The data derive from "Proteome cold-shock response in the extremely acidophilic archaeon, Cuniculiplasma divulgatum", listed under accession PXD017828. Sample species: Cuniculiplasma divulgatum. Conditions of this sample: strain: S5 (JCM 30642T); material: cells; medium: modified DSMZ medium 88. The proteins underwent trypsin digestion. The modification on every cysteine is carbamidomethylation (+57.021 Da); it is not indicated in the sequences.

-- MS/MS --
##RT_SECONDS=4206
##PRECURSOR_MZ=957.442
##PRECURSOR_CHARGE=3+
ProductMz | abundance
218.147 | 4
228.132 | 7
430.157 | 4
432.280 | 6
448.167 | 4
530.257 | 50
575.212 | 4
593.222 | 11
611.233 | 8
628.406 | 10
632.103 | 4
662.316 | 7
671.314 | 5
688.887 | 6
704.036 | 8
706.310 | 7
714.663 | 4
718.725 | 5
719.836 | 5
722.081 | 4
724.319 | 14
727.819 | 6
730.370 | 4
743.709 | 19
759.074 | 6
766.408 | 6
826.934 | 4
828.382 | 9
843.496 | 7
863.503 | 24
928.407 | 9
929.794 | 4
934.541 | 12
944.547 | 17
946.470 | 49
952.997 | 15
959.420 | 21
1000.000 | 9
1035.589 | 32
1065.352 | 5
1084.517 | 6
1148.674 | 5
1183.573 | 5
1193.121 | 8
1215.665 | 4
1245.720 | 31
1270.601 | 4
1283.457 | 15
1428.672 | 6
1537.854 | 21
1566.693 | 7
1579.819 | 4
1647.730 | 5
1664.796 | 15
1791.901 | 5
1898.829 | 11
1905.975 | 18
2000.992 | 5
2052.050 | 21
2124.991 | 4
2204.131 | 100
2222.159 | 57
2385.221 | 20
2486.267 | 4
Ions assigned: 530.257 y6, 730.370 y8, 1579.819 y16, 1791.901 y18, 952.997 y19 2+, 2052.050 y20, 2222.159 y22, 2385.221 y23, 1193.121 y23 2+, 2486.267 y24, 1647.730 b16, 1898.829 b18, 2204.131 y22-H2O
Rank 1: SGDSTYLGFIPDGSLVHNIETVPGDGGK plus a calcium ion in place of two protons (+37.947 Da), site not determined
Reliability: low, 40%
Precursor neutral mass: 2869.304 Da